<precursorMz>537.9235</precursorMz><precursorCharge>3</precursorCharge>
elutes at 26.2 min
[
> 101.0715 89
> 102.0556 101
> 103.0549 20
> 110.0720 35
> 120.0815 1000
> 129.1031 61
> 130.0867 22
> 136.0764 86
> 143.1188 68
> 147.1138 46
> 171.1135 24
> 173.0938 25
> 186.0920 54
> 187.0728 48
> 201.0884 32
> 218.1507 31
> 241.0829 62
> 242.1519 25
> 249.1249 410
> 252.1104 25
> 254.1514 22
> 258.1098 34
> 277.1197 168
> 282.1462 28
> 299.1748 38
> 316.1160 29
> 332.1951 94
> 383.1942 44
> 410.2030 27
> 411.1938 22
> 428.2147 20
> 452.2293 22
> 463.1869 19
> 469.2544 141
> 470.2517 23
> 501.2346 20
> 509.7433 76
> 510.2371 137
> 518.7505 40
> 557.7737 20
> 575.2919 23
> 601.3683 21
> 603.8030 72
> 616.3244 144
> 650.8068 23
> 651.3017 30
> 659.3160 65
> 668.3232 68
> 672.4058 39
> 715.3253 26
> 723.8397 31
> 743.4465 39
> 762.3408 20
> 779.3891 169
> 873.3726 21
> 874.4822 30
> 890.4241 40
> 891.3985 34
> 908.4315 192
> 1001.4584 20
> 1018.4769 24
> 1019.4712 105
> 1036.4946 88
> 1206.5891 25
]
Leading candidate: FEEGLQEYFHNAK
Match confidence: secure, 99%
Modifications: none | Chemical formula: C74H102N18O23 | Matched intensity: 86% | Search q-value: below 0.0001 | Protein: ATP synthase subunit alpha (atpA, A0A4P6HP40) | Observed mass: 1610.749 Da
Peaks accounted for:
[
> 101.0715 89 = imm. Q
> 102.0556 101 = imm. E
> 103.0549 20 = none
> 110.0720 35 = imm. H
> 120.0815 1000 = imm. F
> 129.1031 61 = y1-H2O+
> 130.0867 22 = y1-NH3+
> 136.0764 86 = imm. Y
> 143.1188 68 = int(GL-CO)
> 147.1138 46 = y1+
> 171.1135 24 = int(GL)
> 173.0938 25 = none
> 186.0920 54 = none
> 187.0728 48 = int(EG)
> 201.0884 32 = none
> 218.1507 31 = y2+
> 241.0829 62 = none
> 242.1519 25 = int(LQ)
> 249.1249 410 = a2+
> 252.1104 25 = int(HN)
> 254.1514 22 = none
> 258.1098 34 = int(QE)
> 277.1197 168 = b2+
> 282.1462 28 = none
> 299.1748 38 = int(GLQ)
> 316.1160 29 = int(EEG)
> 332.1951 94 = y3+
> 383.1942 44 = none
> 410.2030 27 = none
> 411.1938 22 = none
> 428.2147 20 = int(EGLQ)
> 452.2293 22 = y4-NH3+
> 463.1869 19 = b4+
> 469.2544 141 = y4+
> 470.2517 23 = none
> 501.2346 20 = none
> 509.7433 76 = y8-H2O++
> 510.2371 137 = y8-NH3++
> 518.7505 40 = y8++
> 557.7737 20 = none
> 575.2919 23 = y9++
> 601.3683 21 = none
> 603.8030 72 = y10++
> 616.3244 144 = y5+
> 650.8068 23 = none
> 651.3017 30 = none
> 659.3160 65 = y11-H2O++
> 668.3232 68 = y11++
> 672.4058 39 = none
> 715.3253 26 = none
> 723.8397 31 = y12-H2O++
> 743.4465 39 = none
> 762.3408 20 = none
> 779.3891 169 = y6+
> 873.3726 21 = none
> 874.4822 30 = none
> 890.4241 40 = y7-H2O+
> 891.3985 34 = y7-NH3+
> 908.4315 192 = y7+
> 1001.4584 20 = none
> 1018.4769 24 = y8-H2O+
> 1019.4712 105 = y8-NH3+
> 1036.4946 88 = y8+
> 1206.5891 25 = y10+
]

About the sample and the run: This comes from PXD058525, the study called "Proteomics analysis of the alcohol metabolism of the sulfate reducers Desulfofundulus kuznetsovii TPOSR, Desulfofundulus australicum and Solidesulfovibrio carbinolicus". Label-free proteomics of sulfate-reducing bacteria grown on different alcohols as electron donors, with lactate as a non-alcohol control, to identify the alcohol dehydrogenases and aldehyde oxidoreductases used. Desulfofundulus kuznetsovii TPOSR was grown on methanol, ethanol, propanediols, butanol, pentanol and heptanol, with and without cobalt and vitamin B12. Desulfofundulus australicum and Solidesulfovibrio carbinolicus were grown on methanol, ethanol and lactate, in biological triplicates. Sample conditions: material: cells; genotype: wild type; treatment: electron donor: ethanol; dose: 20 mM; medium: sulfate basal medium with cobalt and vitamin B12; time: mid-exponential phase. Digested with trypsin. Instrument used: Orbitrap Exploris 480. Fragmentation used: HCD.